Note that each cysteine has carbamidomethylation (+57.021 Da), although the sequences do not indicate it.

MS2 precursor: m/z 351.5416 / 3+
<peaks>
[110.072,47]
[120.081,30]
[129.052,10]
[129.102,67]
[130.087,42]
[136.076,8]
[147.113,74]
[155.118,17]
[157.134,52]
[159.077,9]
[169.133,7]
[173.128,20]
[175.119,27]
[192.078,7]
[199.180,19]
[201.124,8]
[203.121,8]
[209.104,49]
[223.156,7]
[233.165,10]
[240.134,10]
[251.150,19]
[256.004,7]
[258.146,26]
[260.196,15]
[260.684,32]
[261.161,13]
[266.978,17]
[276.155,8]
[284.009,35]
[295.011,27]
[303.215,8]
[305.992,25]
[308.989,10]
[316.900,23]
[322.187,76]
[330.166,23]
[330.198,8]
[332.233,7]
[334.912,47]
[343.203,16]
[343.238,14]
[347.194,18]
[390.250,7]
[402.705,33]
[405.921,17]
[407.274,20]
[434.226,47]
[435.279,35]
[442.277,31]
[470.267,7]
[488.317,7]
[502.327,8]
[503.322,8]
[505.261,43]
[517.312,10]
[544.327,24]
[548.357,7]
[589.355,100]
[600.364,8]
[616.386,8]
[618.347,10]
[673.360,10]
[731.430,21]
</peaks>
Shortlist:
  LAHLLASAQ[Deamidated]K 0.99
PTMs: deamidation on Q9 | Chemical formula: C47H81N13O14 | Matched intensity: 42% | Bond coverage: 8 of 9 | Organism: Homo sapiens
Labelled peaks:
147.113	y1
276.155	y2
347.194	y3
434.226	y4
505.261	y5
618.347	y6
731.430	y7
470.267	y9++
322.187	b3
548.357	b5
129.102	y1-H2O
130.087	y1-NH3
258.146	y2-H2O
330.166	y3-NH3
209.104	y4-NH3++
157.134	a2
110.072	imm(H)

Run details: Species sampled: Homo sapiens. enzyme=trypsin. The data were collected using HCD fragmentation.